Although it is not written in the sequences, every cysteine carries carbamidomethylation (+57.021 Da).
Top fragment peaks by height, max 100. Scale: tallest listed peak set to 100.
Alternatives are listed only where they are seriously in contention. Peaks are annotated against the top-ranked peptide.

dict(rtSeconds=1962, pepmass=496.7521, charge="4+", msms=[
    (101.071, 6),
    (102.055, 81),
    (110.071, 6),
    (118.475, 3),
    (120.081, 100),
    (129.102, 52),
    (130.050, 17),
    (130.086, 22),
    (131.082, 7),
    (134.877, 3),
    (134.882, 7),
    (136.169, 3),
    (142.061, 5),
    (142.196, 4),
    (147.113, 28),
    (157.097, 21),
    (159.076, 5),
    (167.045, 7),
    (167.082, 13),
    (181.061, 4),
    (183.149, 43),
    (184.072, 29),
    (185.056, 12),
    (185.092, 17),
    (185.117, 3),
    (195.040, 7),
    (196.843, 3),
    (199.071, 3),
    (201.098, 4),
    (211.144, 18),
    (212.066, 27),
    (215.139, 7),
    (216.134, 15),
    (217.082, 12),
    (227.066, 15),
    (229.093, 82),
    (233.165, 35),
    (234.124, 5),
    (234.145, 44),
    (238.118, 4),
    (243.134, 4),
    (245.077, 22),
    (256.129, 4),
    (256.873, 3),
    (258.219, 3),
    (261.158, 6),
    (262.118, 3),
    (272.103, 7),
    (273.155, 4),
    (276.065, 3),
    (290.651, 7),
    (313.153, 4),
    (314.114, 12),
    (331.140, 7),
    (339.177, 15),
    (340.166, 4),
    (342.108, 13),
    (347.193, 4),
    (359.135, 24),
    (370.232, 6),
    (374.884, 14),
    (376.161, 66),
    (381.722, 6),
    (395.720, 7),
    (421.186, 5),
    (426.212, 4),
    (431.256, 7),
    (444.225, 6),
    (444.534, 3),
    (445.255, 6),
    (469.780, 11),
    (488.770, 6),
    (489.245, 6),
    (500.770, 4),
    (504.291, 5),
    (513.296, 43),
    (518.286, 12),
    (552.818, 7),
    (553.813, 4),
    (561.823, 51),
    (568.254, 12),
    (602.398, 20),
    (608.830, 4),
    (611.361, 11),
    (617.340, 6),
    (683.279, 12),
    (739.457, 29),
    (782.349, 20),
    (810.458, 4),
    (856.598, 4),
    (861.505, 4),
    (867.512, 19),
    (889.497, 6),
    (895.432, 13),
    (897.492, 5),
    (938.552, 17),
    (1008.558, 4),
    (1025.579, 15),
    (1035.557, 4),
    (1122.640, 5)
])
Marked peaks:
101.07	imm. Q
102.06	imm. E
110.07	imm. H
120.08	imm. F
129.10	y1-H2O
130.09	y1-NH3
131.08	SA-CO internal
147.11	y1
157.10	PS-CO internal
159.08	SA internal
167.08	PS-H2O internal
185.09	PS internal
201.10	a2
212.07	b2-NH3
215.14	y4-NH3²⁺
216.13	y2-H2O
217.08	ED-CO internal
227.07	ED-H2O internal
229.09	b2
233.17	FL-CO internal
234.12	NF-CO internal
234.15	y2
238.12	PSA-H2O internal
243.13	LE internal
245.08	ED internal
256.13	PSA internal
261.16	FL internal
262.12	NF internal
359.14	b3-NH3
370.23	y6²⁺
374.88	y10³⁺
376.16	b3
469.78	y8²⁺
489.25	b4
504.29	y9-H2O²⁺
513.30	y9²⁺
552.82	y10-H2O²⁺
561.82	y10²⁺
602.40	y5
617.34	y11-H2O²⁺
739.46	y6
867.51	y7
938.55	y8
1008.56	y9-NH3
1025.58	y9
1122.64	y10
Leading candidate: NNFLEDEPSAQHRLVSK
Posterior probability: 0.99
Modifications: none; Error: -0.9 ppm; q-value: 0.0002; Protein: Kallikrein-1 (Klk1, P15947); Location: 78-94

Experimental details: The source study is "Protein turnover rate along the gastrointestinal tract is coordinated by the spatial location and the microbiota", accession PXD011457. The sample was prepared from Mus musculus. The sample: treatment: germ-free. The sample was digested using trypsin. Peptide fragmentation: HCD.